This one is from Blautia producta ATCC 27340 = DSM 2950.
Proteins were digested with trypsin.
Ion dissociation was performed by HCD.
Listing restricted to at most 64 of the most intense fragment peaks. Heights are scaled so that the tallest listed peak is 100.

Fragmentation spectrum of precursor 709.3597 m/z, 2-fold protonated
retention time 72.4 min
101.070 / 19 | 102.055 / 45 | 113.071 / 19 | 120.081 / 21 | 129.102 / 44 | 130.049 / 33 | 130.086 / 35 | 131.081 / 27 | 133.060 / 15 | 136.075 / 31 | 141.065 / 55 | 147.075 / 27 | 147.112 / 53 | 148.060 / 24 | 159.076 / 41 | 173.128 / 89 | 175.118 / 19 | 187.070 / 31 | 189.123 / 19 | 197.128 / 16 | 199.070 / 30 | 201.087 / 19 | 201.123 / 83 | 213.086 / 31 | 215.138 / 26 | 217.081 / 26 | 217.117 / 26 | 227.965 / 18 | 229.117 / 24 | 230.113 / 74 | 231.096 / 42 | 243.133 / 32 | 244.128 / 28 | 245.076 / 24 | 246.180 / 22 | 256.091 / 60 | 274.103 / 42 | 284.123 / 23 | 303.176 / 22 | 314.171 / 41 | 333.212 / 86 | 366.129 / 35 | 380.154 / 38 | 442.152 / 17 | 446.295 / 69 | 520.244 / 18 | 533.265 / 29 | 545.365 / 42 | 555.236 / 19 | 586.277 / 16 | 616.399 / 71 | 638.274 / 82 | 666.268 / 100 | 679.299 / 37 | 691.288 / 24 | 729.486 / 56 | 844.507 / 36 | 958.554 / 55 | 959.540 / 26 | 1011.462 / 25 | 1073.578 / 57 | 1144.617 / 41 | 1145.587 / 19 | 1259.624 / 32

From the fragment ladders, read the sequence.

Precursor: m/z 709.3597; charge: 2+; neutral mass: 1416.705 Da.

y ladder as read from the C-terminus, with water plus a proton (19.018) as the base:
y1 147.112: +128.094 = K
y2 246.180: +99.068 = V
y3 333.212: +87.032 = S
y4 446.295: +113.083 = L/I
y5 545.365: +99.070 = V
y6 616.399: +71.034 = A
y7 729.486: +113.087 = L/I
y8 844.507: +115.021 = D
y9 958.554: +114.047 = N
y10 1073.578: +115.024 = D
y11 1144.617: +71.039 = A
Last y ion to MH+: 273.10 = a gap consistent with S + W

b series, N-terminal residue first, counted from a proton (1.007):
b2 159.076: +158.069 = a gap consistent with A + S, or G + T
b3 274.103: +115.027 = D

Combined: {158.069}DADNDLAVLSVK. These steps give only the mass of each gap. Any L could be I.

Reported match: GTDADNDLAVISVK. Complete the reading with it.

The gap of 158.069 is GT, calculated 158.069.
Whole peptide: calculated 1416.710 Da, measured 1416.705.

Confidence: confident
Marked peaks: y(1) (147.112), y(2) (246.180), y(3) (333.212), y(4) (446.295), y(5) (545.365), y(6) (616.399), y(7) (729.486), y(8) (844.507), y(9) (958.554), y(10) (1073.578), y(11) (1144.617), b(2) (159.076), b(3) (274.103), y(1)-H2O (129.102), y(1)-NH3 (130.086), b(2)-H2O (141.065), b(3)-H2O (256.091), b(5)-H2O (442.152), a(2) (131.081)